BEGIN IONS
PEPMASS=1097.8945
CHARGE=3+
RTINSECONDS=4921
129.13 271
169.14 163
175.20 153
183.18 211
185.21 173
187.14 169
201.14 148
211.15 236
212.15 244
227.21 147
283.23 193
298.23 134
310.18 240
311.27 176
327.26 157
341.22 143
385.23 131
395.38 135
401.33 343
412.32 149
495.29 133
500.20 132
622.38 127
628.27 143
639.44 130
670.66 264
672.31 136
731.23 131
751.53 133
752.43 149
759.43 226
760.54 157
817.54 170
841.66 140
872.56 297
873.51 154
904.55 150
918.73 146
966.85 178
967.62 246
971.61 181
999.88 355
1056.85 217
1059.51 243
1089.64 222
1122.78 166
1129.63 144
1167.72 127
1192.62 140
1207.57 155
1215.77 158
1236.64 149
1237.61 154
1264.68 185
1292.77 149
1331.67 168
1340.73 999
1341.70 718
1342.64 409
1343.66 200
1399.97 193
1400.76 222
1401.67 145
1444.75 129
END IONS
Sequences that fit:
- LKVAPPNADLEQEFQDGVPNASVIMQVPER, 90%
Chemical formula: C144H231N39O47S
Intensity explained: 33%
Cleavages seen: 12 of 29
Source protein: Mitochondrial fission factor (Mff, Q6PCP5)
Protein positions: 27-56
Observed mass: 3290.662 Da
Explained peaks: y1 175.20, y3^2+ 201.14, b3 341.22, y3 401.33, b4 412.32, y4 500.20, y11^2+ 622.38, y5 628.27, y6 759.43, y7 872.56, y7 isotope 873.51, b18-H2O^2+ 967.62, y8 971.61, y10 1129.63, y12 1340.73, y12 isotope 1341.70

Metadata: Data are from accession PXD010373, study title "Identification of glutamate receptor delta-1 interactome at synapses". Sample organism: Mus musculus. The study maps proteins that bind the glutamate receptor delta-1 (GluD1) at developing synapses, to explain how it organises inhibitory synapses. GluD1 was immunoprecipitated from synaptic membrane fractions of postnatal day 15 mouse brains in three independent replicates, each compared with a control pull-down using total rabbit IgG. Sample details: strain: Swiss; material: brain synaptic membrane fraction; time: postnatal day 15; extract: immunoprecipitation, on-bead tryptic digest. Digestion protease: trypsin. Instrument used: Orbitrap Fusion Lumos. Fragmentation used: HCD. Expect fragment mass errors of up to 0.5 m/z.